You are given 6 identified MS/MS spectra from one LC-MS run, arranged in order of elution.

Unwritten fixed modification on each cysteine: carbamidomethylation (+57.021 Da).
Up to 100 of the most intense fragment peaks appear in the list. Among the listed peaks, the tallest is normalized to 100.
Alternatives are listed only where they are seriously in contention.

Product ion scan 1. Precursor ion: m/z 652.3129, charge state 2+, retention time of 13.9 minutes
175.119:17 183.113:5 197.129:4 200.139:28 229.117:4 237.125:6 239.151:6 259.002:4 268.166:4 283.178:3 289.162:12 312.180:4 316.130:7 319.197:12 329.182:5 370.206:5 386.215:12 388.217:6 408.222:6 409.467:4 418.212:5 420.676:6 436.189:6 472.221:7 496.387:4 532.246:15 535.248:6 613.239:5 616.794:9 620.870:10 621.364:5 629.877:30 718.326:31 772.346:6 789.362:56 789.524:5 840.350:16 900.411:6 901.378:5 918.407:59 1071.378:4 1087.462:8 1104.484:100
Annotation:
- 175.119: y1
- 289.162: y2
- 532.246: y4
- 718.326: y5
- 789.362: y6
- 918.407: y7
- 1104.484: y8
- 616.794: y9(2+)
- 200.139: b2
- 386.215: b3
- 901.378: y7-17
- 1087.462: y8-17
- 183.113: b2-17
- 316.130: int WE
Hits:
1. AKWEAWNENR	very strong

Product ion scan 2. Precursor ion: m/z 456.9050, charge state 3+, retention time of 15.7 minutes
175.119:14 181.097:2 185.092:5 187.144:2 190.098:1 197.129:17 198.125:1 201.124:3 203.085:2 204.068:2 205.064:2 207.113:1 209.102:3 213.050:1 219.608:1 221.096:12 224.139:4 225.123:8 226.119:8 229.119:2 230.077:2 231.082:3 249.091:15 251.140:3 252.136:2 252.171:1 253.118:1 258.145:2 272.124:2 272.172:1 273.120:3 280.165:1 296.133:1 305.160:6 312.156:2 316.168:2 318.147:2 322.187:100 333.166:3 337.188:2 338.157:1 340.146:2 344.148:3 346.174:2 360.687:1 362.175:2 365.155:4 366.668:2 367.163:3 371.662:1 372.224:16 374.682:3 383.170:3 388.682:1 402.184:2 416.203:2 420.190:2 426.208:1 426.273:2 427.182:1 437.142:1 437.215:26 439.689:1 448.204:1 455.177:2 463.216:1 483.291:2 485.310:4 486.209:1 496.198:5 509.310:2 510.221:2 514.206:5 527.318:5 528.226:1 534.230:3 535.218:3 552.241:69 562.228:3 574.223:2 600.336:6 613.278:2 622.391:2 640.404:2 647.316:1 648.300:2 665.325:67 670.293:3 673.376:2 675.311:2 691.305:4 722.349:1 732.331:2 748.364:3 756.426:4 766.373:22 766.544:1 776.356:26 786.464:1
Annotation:
- 372.224: y3
- 485.310: y4
- 600.336: y5
- 756.426: y7
- 209.102: b2
- 296.133: b3
- 383.170: b4
- 514.206: b5
- 613.278: b6
- 670.293: b7
- 258.145: y2-17
- 365.155: b4-18
- 496.198: b5-18
Hits:
1. AHSSMVGVDLPQK	strong

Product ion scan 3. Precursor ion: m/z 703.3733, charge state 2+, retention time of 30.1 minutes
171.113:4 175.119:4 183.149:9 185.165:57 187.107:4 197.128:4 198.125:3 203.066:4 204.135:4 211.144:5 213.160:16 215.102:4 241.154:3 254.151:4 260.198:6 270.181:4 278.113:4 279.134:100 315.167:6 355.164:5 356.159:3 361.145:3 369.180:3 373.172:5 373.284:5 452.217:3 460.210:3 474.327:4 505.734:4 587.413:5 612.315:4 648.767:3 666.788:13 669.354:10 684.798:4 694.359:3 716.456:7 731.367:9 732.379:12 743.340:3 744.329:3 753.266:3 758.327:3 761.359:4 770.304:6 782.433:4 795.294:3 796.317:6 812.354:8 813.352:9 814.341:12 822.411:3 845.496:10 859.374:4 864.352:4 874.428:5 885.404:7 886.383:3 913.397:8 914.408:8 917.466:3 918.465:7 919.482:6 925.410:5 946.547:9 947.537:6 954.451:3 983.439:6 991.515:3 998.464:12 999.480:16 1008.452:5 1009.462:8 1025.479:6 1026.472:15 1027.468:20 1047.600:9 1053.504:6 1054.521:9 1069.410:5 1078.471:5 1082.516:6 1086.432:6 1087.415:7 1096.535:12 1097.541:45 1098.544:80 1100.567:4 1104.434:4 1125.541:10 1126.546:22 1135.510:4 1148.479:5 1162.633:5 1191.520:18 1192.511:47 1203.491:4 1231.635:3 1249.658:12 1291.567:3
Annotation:
- 260.198: y2
- 373.284: y3
- 474.327: y4
- 587.413: y5
- 716.456: y6
- 845.496: y7
- 946.547: y8
- 1047.600: y9
- 1162.633: y10
- 1249.658: y11
- 460.210: b5
- 1231.635: y11-18
- 914.408: b9-18
- 694.359: prec-18(2+)
Hits:
1. GVSDTTEELTIIK	strong

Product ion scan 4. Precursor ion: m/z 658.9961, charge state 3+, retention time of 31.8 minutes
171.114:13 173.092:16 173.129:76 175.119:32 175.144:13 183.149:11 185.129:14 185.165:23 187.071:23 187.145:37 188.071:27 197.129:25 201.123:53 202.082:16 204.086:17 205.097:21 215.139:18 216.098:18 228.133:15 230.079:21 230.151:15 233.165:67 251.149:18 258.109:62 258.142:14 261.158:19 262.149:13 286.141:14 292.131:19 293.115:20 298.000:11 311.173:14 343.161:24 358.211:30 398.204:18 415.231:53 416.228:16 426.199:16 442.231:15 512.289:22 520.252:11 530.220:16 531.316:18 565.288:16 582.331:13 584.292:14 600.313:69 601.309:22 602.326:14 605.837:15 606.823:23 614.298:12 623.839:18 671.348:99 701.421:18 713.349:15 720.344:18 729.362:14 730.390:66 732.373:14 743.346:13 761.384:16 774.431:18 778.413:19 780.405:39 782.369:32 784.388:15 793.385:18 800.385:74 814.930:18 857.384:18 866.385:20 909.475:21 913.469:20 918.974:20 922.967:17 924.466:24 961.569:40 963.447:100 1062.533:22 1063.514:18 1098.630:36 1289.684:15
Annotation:
- 261.158: y2
- 358.211: y3
- 415.231: y4
- 600.313: y6
- 671.348: y7
- 963.447: y9
- 1062.533: y10
- 187.071: b2
- 258.109: b3
- 743.346: b8
- 800.385: b9
- 913.469: b10
- 398.204: y4-17
- 782.369: b9-18
- 228.133: int GGL
- 230.079: int DGG
- 286.141: int DAV
- 343.161: int LDGG
Hits:
1. ADAVTLDGGLVYEAGQGPNK	very strong

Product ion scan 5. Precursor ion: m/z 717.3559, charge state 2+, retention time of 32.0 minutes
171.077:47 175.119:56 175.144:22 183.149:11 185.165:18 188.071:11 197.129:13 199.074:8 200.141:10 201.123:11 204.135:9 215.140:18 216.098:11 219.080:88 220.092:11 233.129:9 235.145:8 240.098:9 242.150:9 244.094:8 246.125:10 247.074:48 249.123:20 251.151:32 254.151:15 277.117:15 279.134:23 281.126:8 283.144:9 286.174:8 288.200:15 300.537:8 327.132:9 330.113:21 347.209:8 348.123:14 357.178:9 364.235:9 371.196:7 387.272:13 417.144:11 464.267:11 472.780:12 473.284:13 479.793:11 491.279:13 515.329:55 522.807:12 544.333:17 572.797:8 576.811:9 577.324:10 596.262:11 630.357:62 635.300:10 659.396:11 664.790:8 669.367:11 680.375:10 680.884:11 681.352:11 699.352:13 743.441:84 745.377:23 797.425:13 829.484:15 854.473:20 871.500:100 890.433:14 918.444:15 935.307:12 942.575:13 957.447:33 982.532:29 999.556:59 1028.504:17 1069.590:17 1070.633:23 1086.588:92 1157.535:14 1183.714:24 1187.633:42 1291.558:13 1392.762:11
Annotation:
- 175.119: y1
- 288.200: y2
- 387.272: y3
- 515.329: y4
- 630.357: y5
- 743.441: y6
- 871.500: y7
- 999.556: y8
- 1086.588: y9
- 1187.633: y10
- 247.074: b2
- 348.123: b3
- 854.473: y7-17
- 982.532: y8-17
- 491.279: y8-18(2+)
- 330.113: b3-18
- 417.144: b4-18
- 219.080: a2
- 216.098: int SQ
- 242.150: int QL
- 244.094: int DQ
- 357.178: int QLD
Hits:
1. DMTSQQLDQVLR	very strong

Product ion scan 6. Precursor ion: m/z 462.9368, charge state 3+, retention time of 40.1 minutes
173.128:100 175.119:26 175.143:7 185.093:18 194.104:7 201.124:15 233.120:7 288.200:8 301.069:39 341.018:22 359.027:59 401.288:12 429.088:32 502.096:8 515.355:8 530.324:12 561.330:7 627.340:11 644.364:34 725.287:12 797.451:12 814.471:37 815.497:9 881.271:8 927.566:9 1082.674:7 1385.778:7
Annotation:
- 175.119: y1
- 288.200: y2
- 401.288: y3
- 530.324: y4
- 644.364: y5
- 814.471: y7
- 927.566: y8
- 201.124: b2
- 627.340: y5-17
- 797.451: y7-17
- 173.128: a2
Hits:
1. SITGTIGLNELIR	very strong

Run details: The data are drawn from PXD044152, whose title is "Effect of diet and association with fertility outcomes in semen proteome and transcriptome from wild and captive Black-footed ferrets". Source species: Mustela nigripes. Semen from wild and captive black-footed ferrets kept on different diets (wild prairie dog diet, control horsemeat diet, vitamin E supplemented diet, carcass diet) was profiled by proteomics and transcriptomics to explore links between diet, captivity and fertility. For proteomics, semen from animals of the same diet group was pooled because protein amounts were small. Sample details: material: semen (pooled by diet group); method: C18 nanoLC 60 min, Orbitrap Exploris 480, data-dependent acquisition. Proteins were cut into peptides with trypsin.